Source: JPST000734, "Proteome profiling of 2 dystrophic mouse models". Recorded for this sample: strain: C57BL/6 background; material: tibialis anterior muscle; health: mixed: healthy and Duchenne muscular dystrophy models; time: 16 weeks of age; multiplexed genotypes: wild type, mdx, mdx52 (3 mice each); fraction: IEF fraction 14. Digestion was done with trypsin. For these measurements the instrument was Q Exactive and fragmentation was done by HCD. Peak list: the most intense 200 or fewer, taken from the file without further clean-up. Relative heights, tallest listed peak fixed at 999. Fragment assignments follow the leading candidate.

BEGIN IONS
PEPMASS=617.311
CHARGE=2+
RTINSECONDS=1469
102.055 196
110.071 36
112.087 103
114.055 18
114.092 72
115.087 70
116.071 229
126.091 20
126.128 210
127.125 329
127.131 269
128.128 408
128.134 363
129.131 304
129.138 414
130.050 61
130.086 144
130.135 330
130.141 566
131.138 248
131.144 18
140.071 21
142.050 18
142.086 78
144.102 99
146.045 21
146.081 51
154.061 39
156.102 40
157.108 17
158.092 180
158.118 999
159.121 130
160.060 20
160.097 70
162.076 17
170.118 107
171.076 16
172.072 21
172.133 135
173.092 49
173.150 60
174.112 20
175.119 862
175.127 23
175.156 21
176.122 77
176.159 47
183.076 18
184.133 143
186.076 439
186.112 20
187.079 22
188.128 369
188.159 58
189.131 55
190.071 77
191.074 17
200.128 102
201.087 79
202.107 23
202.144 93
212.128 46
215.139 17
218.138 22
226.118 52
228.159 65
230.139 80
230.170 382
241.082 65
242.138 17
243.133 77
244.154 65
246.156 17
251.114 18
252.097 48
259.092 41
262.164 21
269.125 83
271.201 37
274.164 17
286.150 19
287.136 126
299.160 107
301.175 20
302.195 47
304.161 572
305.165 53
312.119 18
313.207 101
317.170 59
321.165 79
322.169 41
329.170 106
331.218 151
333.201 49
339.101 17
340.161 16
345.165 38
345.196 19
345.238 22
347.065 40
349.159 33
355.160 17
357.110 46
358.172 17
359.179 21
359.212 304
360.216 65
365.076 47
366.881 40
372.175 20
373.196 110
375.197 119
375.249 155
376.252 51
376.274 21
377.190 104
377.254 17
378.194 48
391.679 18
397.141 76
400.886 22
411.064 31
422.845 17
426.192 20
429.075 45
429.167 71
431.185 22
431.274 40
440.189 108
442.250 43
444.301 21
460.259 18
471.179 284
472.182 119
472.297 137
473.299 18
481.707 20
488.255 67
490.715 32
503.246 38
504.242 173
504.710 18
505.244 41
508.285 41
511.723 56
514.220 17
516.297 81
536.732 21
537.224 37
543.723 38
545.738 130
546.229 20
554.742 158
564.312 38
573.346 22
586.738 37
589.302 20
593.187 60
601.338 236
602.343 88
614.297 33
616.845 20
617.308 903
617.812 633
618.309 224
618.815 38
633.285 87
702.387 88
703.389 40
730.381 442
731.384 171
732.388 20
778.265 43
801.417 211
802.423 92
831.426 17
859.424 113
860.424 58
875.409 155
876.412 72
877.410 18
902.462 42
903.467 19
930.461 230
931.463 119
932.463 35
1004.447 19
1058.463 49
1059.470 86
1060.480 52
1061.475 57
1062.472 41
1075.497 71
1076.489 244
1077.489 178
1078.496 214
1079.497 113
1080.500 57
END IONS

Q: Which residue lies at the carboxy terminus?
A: Arginine, symbol R.

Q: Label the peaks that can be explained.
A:
175.12 → y1 +R
304.16 → y2 +E
375.20 → y3 +A
504.24 → y4 +E
633.29 → y5 +E
875.41 → y7 +IE
359.21 → b1 +[TMT6plex]-E
472.30 → b2 +I
601.34 → b3 +E
730.38 → b4 +E
859.42 → b5 +E
930.46 → b6 +A
157.11 → y1-18
158.09 → y1-17
286.15 → y2-18
287.14 → y2-17
358.17 → y3-17
331.22 → a1
444.30 → a2
573.35 → a3
702.39 → a4
831.43 → a5
902.46 → a6
617.31 → p^2+
372.18 → IEE internal
102.06 → immonium E
112.09 → immonium R-17
230.17 → intact tag
126.13 → tag reporter
127.13 → tag reporter
127.13 → tag reporter
128.13 → tag reporter
128.13 → tag reporter
129.13 → tag reporter
129.14 → tag reporter
130.14 → tag reporter
130.14 → tag reporter
131.14 → tag reporter
131.14 → tag reporter
176.12 → y1 13C
305.17 → y2 13C
360.22 → b1 13C
473.30 → b2 13C
505.24 → y4 13C
602.34 → b3 13C
617.81 → p^2+ 13C
618.31 → p^2+ 13C2
618.82 → p^2+ 13C3
703.39 → a4 13C
731.38 → b4 13C
732.39 → b4 13C2
860.42 → b5 13C
876.41 → y7 13C
877.41 → y7 13C2
903.47 → a6 13C
931.46 → b6 13C
932.46 → b6 13C2

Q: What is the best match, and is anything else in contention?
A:
- [TMT6plex]-EIEEEAER 99%

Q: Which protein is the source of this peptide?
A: Inner centromere protein (Incenp, Q9WU62), residues 36 to 43.

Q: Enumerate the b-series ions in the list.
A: b1, b2, b3, b4, b5 and b6.

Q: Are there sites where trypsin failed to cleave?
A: There are none.